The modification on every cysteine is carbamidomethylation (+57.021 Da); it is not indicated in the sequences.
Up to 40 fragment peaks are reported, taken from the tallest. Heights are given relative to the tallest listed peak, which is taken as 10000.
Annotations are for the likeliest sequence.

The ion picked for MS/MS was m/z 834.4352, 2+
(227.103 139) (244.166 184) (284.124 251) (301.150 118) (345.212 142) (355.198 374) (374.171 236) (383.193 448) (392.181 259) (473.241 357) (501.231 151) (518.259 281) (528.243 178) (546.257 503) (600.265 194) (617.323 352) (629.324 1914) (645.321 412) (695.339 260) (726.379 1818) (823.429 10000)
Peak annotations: internal PE (227.103); internal PEG (284.124); internal PEGV (383.193); internal PEGVY (546.257); y6 (629.324); internal PEGVYV (645.321); y7 (726.379); y8 (823.429)
Peptide call: VTPEGVYVPPPPSNSK (confidence 0.60)
Neutral mass: 1666.856 Da

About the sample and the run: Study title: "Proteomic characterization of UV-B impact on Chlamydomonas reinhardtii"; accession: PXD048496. The sample material stems from Chlamydomonas reinhardtii. Conditions of this sample: material: cells, membrane-enriched pellet; treatment: control (UV-B blocked); time: 16 h; medium: High Salt Medium. Proteins were digested with trypsin. MS instrument: Q Exactive HF.